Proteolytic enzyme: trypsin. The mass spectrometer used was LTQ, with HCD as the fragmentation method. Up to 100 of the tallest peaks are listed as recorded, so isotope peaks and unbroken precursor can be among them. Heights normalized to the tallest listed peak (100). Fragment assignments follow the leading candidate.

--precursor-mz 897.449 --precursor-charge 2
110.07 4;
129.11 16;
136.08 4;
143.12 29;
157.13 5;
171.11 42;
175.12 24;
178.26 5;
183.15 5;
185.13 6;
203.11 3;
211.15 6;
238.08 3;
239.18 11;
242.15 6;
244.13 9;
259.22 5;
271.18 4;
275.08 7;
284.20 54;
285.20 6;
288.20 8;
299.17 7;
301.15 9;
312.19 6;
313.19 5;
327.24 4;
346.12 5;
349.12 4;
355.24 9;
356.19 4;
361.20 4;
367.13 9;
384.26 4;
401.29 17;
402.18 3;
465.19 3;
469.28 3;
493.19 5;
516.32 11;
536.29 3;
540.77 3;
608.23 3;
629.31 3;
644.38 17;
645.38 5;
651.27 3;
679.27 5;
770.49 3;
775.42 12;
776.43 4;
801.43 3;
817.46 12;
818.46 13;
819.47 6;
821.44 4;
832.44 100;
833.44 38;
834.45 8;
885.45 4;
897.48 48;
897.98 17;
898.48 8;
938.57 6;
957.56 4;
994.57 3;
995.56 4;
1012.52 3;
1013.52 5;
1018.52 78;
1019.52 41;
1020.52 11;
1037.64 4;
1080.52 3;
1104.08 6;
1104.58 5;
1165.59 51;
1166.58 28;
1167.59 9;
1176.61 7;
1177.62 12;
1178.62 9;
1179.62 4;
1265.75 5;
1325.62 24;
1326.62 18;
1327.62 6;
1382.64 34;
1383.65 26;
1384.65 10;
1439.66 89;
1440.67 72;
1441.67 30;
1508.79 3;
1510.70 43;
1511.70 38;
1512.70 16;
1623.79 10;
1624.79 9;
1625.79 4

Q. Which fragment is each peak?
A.
| m/z | ion |
|---|---|
| 175.12 | y(1) +R |
| 288.20 | y(2) +I |
| 401.29 | y(3) +L |
| 516.32 | y(4) +D |
| 644.38 | y(5) +Q |
| 775.42 | y(6) +M |
| 832.44 | y(7) +G |
| 1018.52 | y(8) +W |
| 1165.59 | y(9) +F |
| 1325.62 | y(10) +C(cam) |
| 1382.64 | y(11) +G |
| 1439.66 | y(12) +G |
| 1510.70 | y(13) +A |
| 1623.79 | y(14) +L |
| 171.11 | b(2) +AV |
| 284.20 | b(3) +L |
| 355.24 | b(4) +A |
| 469.28 | b(6) +GG |
| 629.31 | b(7) +C(cam) |
| 271.18 | y(2)-NH3 |
| 384.26 | y(3)-NH3 |
| 143.12 | a(2) |
| 327.24 | a(4) |
| 157.13 | internal LA-CO |
| 185.13 | internal LA |
| 242.15 | internal LAG |
| 275.08 | internal GGC(cam) |
| 299.17 | internal LAGG |
| 346.12 | internal AGGC(cam) |
| 285.20 | b(3) M+1 |
| 645.38 | y(5) M+1 |
| 833.44 | y(7) M+1 |
| 834.45 | y(7) M+2 |
| 1019.52 | y(8) M+1 |
| 1020.52 | y(8) M+2 |
| 1326.62 | y(10) M+1 |
| 1327.62 | y(10) M+2 |
| 1383.65 | y(11) M+1 |
| 1384.65 | y(11) M+2 |
| 1440.67 | y(12) M+1 |
| 1441.67 | y(12) M+2 |
| 1511.70 | y(13) M+1 |
| 1512.70 | y(13) M+2 |
| 1624.79 | y(14) M+1 |
| 1625.79 | y(14) M+2 |

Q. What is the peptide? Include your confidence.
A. AVLAGGC(cam)FWGMQDLIR (0.99)

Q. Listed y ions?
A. y1, y2, y3, y4, y5, y6, y7, y8, y9, y10, y11, y12, y13 and y14.

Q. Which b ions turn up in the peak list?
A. b2, b3, b4, b6 and b7.

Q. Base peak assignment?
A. The identity of the m/z 832.44 peak is y(7): the last 7 residues (GMQDLIR), charge 1+.

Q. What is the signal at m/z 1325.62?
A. At m/z 1325.62 the ion is y(10), which denotes the last 10 residues (CFWGMQDLIR), charge 1+.